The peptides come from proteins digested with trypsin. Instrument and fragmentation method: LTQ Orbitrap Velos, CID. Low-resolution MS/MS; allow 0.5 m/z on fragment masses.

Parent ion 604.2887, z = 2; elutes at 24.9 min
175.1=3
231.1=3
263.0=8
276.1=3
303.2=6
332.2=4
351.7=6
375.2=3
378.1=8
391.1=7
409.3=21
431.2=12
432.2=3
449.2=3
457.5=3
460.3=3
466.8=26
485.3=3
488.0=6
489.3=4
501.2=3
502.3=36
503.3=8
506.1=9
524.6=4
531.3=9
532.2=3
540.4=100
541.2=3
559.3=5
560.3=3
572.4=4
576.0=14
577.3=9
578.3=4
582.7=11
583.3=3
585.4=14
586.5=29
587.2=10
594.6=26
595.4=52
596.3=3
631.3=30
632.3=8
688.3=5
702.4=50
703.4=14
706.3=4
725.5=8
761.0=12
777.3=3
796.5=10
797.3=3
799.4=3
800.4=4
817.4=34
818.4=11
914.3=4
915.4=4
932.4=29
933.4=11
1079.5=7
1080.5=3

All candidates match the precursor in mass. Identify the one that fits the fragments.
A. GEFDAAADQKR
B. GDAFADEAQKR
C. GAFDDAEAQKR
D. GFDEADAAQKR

C fits best. Match counts for b and y ions: 7 for A, 12 for B, 20 for C and 9 for D.

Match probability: 99%
Peak annotations: y1 175.1, b3 276.1, y2 303.2, y6++ 351.7, b4 391.1, y7++ 409.3, y3 431.2, y3 isotope 432.2, y8++ 466.8, y4-NH3 485.3, y4 502.3, y4 isotope 503.3, b5 506.1, y9-H2O++ 531.3, y9++ 540.4, b6-H2O 559.3, y10++ 576.0, b6 577.3, b6 isotope 578.3, parent-H2O++ 595.4, y5 631.3, y5 isotope 632.3, b7-H2O 688.3, y6 702.4, y6 isotope 703.4, b7 706.3, b8 777.3, y7-H2O 799.4, y7-NH3 800.4, y7 817.4, y7 isotope 818.4, y8-H2O 914.3, y8-NH3 915.4, y8 932.4, y8 isotope 933.4, y9 1079.5, y9 isotope 1080.5